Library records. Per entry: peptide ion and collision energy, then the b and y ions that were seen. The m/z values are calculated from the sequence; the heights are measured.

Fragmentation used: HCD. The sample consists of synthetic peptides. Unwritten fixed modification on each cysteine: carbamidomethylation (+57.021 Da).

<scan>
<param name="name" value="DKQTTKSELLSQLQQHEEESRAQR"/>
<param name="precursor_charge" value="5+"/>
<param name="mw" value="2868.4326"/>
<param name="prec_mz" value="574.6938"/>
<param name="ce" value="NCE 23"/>
<mz>309.178 575.947 613.642 751.705 516.272 635.300 651.336 699.329</mz>
<intensity>100 100 75 50 25 25 25 25</intensity>
<label>"y5++" "y14+++" "y15+++" "b19+++" "b9++" "y10++" "y16+++" "y11++"</label>
</scan>

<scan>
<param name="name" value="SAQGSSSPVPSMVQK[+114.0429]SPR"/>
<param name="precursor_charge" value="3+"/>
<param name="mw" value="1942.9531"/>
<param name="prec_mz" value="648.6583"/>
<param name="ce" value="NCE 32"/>
<mz>1143.594 572.301 729.400 828.469 601.342 1046.541 359.204 959.509 159.076 1339.715 272.172 670.361 801.374 287.135 713.877 1242.662 175.119 414.738 431.188 605.253 621.835 344.156 523.774 702.305 893.449 365.204 480.258 885.428 985.458</mz>
<intensity>100 72 35 22 19 18 13 13 11 11 7 5 5 4 4 4 3 3 3 3 3 2 2 2 2 1 1 1 1</intensity>
<label>"y9" "y9++" "y5" "y6" "y4" "y8" "y3" "y7" "b2" "y11" "y2" "y11++" "b9" "b3" "y12++" "y10" "y1" "y6++" "b5" "b7" "y10++" "b4" "y8++" "b8" "y16++" "y5++" "y7++" "b17++" "b11"</label>
</scan>

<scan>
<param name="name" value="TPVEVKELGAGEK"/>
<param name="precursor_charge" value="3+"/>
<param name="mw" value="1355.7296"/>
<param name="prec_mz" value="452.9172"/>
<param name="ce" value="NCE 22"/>
<mz>579.822 628.348 461.235 465.766 530.288 199.108 448.758 427.219 574.320 703.362 147.113 392.216 526.287 605.819 298.176 333.177 404.214 416.232 654.382 287.663 477.269 783.425 831.457</mz>
<intensity>100 76 32 30 30 20 16 12 12 10 8 8 8 8 6 6 6 4 4 2 2 2 2</intensity>
<label>"y11++" "y12++" "y5" "y9++" "y10++" "b2" "b8++" "b4" "y6" "y7" "y1" "b7++" "b5" "b12++" "b3" "y3" "y4" "y8++" "b6" "y6++" "b9++" "b7" "y8"</label>
</scan>

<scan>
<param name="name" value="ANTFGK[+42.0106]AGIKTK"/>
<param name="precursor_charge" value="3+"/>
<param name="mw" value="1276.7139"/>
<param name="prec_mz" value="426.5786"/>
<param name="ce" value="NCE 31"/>
<mz>617.398 844.525 422.766 546.361 186.087 496.300 248.160 376.255 394.255 546.824 147.113 787.504 287.135 991.594 309.203 489.340 273.684 245.173 603.846</mz>
<intensity>100 78 69 62 45 44 33 31 17 16 15 13 10 9 8 6 5 2 2</intensity>
<label>"y6" "y8" "y8++" "y5" "b2" "y9++" "y2" "y3" "y7++" "y10++" "y1" "y7" "b3" "y9" "y6++" "y4" "y5++" "y4++" "y11++"</label>
</scan>

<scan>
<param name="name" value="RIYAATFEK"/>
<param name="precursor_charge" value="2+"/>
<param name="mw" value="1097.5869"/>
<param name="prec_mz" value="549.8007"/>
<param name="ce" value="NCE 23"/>
<mz>952.489 823.446 147.113 676.378 276.155 575.330 423.224 942.493</mz>
<intensity>100 53 48 34 16 14 13 8</intensity>
<label>"b8" "b7" "y1" "b6" "y2" "b5" "y3" "y8"</label>
</scan>

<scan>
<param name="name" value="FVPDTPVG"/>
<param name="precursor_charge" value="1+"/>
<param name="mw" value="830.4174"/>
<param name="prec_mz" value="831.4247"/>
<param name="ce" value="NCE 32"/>
<mz>272.160 585.288 373.208 247.144 175.108 560.271 344.197 657.324</mz>
<intensity>100 45 22 5 4 3 2 1</intensity>
<label>"y3" "y6" "y4" "b2" "y2" "b5" "b3" "b6"</label>
</scan>

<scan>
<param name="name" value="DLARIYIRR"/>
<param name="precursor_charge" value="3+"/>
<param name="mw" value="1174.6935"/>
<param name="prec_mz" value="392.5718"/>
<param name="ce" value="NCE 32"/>
<mz>175.119 474.299 360.729 456.257 229.118 501.298 569.341 607.367 732.404 222.656 304.187 331.220 845.488</mz>
<intensity>100 25 22 19 16 12 9 9 9 6 6 6 6</intensity>
<label>"y1" "y7++" "y5++" "b4" "b2" "b8++" "b5" "y4" "b6" "y3++" "y4++" "y2" "b7"</label>
</scan>

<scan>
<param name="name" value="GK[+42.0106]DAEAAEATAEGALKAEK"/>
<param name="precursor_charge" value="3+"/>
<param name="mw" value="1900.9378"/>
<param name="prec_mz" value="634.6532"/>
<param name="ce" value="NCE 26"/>
<mz>837.913 780.399 228.134 680.359 744.881 343.161 644.841 716.430 845.473 1017.557 916.510 1088.595 1217.637 609.322 147.113 347.193 414.198 475.287 509.282 543.241 544.801 614.278 1288.674 458.759 588.372 814.358</mz>
<intensity>100 28 24 17 17 13 9 7 7 7 6 5 4 3 2 2 2 2 2 2 2 2 2 1 1 1</intensity>
<label>"y17++" "y16++" "b2" "y14++" "y15++" "b3" "y13++" "y7" "y8" "y10" "y9" "y11" "y12" "y12++" "y1" "y3" "b4" "y4" "y10++" "b5" "y11++" "b6" "y13" "y9++" "y5" "b8"</label>
</scan>

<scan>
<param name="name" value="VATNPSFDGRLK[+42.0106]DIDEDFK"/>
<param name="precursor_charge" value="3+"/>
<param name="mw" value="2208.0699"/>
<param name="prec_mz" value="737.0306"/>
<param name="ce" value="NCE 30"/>
<mz>912.444 294.181 171.113 1019.989 863.918 969.466 766.362 689.354 820.402 147.113 538.251 1055.508 272.160 746.868 409.208 653.278 881.389 386.203</mz>
<intensity>100 31 20 20 18 17 14 13 12 8 8 8 6 5 4 4 4 3</intensity>
<label>"y15++" "y2" "b2" "y17++" "y14++" "y16++" "y6" "y11++" "y13++" "y1" "y4" "y18++" "b3" "y12++" "y3" "y5" "y7" "b4"</label>
</scan>

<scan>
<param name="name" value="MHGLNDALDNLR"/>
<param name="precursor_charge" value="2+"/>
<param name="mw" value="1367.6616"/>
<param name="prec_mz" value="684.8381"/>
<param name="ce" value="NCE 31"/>
<mz>269.107 1100.569 619.318 326.128 701.394 930.464 402.246 1043.548 816.421 175.119 439.212 517.273 630.357 668.282 739.319 967.430 1237.628 288.203 852.403</mz>
<intensity>100 96 68 28 25 24 23 13 11 8 8 6 5 4 3 3 3 2 2</intensity>
<label>"b2" "y10" "y11++" "b3" "y6" "y8" "y3" "y9" "y7" "y1" "b4" "y4" "y5" "b6" "b7" "b9" "y11" "y2" "b8"</label>
</scan>

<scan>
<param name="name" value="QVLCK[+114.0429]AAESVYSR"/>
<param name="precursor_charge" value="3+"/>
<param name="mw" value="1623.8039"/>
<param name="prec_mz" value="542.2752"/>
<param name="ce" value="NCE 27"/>
<mz>611.315 740.357 425.214 811.394 524.283 882.432 699.346 642.804 262.151 562.788 228.134 175.119 341.218 501.249 1124.569 306.161 262.645 407.716</mz>
<intensity>100 84 83 63 40 31 28 22 15 14 11 7 6 6 5 4 3 3</intensity>
<label>"y5" "y6" "y3" "y7" "y4" "y8" "y11++" "y10++" "y2" "y9++" "b2" "y1" "b3" "b4" "y9" "y5++" "y4++" "b6++"</label>
</scan>

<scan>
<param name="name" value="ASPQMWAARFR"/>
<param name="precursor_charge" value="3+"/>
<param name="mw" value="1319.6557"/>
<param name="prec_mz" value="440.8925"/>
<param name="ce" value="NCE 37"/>
<mz>533.274 469.245 581.801 175.119 403.725 159.076 620.363 806.442 322.187 310.685 937.482 549.326 625.317 275.166 478.288 1065.541 239.648</mz>
<intensity>100 85 55 36 31 25 16 14 13 9 8 6 4 3 3 2 1</intensity>
<label>"y8++" "y7++" "y9++" "y1" "y6++" "b2" "y5" "y6" "y2" "y5++" "y7" "y4" "y10++" "y4++" "y3" "y8" "y3++"</label>
</scan>